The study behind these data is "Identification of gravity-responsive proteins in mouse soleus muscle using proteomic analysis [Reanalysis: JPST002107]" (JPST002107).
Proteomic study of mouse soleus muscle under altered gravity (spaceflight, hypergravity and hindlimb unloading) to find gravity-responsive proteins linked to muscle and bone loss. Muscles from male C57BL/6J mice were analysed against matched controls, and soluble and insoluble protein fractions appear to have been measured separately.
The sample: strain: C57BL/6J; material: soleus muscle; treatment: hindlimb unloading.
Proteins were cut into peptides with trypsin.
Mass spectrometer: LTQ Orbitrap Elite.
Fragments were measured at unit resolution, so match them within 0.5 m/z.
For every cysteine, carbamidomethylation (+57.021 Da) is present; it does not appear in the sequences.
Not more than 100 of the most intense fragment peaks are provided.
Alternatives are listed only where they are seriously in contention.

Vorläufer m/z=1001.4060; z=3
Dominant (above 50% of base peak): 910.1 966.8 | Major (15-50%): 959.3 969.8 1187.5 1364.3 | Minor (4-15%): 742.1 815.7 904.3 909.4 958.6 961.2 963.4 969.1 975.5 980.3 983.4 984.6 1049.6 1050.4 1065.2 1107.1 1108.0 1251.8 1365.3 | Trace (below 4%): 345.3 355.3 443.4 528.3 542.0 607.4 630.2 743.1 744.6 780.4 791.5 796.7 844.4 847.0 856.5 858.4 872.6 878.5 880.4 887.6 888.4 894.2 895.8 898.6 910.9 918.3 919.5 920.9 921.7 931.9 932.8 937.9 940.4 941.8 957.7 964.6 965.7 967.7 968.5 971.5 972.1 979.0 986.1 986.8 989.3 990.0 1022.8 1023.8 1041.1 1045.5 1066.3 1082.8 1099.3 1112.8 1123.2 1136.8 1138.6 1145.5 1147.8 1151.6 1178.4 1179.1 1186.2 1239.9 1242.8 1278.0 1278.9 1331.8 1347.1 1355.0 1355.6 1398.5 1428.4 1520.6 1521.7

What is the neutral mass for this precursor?
Evaluating 3 × (m/z − 1.00728) gives 3001.196 Da.

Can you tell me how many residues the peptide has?
24 residues long.

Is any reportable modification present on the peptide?
No modifications to list.

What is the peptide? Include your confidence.
DCPQECDCPPNFPTAMYCDNRNLK
Match confidence: 0.99

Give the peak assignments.
542.0 is y8^2, 742.1 is y12^2, 815.7 is y13^2, 969.8 is y16^2, 1049.6 is y17^2, 1107.1 is y18^2, 1251.8 is y20^2, 1364.3 is y22^2, 910.1 is y22^3, 963.4 is y23^3, 630.2 is b5, 1065.2 is b8, 1520.6 is b12, 961.2 is b16^2 or y16-NH3^2, 1066.3 is b8 iso1, 1521.7 is b12 iso1

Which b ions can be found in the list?
b5, b8 and b12.

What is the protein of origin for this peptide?
Fibromodulin (Fmod, P50608), residues 75 to 98.

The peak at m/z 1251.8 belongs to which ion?
mz=1251.8; ion=y20^2; description=the last 20 residues (ECDCPPNFPTAMYCDNRNLK), charge 2+